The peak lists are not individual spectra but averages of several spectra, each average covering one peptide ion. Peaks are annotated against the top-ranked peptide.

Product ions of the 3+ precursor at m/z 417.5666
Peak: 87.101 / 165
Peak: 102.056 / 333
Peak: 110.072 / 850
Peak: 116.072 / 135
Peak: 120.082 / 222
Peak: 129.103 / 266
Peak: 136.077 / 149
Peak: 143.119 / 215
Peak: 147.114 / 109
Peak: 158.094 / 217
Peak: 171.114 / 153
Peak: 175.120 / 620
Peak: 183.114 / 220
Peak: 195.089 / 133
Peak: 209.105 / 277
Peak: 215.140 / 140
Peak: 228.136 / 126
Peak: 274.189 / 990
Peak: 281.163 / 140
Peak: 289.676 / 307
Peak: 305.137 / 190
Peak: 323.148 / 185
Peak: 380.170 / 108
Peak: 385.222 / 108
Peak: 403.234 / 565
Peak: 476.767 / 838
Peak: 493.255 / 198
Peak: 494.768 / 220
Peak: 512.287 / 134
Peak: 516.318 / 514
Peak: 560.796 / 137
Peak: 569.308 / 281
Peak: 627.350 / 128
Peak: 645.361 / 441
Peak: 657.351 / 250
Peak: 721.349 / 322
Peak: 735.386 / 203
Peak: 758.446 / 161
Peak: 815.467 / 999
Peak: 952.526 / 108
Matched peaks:
* 175.120 = y1
* 274.189 = y2
* 403.234 = y3
* 516.318 = y4
* 645.361 = y5
* 758.446 = y6
* 815.467 = y7
* 952.526 = y8
* 476.767 = y8 2+
* 512.287 = y9 2+
* 569.308 = y10 2+
* 228.136 = b2
* 493.255 = b5
* 735.386 = b7
* 158.094 = y1-NH3
* 385.222 = y3-H2O
* 627.350 = y5-H2O
* 560.796 = y10-NH3 2+
* 281.163 = b3-H2O
* 143.119 = internal GI-CO
* 171.114 = internal GI
* 195.089 = internal HG
* 209.105 = internal AH
* 323.148 = internal NAH
* 380.170 = internal NAHG
* 102.056 = immonium E
* 110.072 = immonium H
What it could be:
1. LNAHGIELEVR, probability 99%
PTMs: none
Calculated monoisotopic mass: 1249.6779 Da
Matched intensity: 77%
Bonds covered: 10 of 10
Residues whose order the peaks leave open: none

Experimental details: Source organism: Escherichia coli. Fragmentation technique: HCD.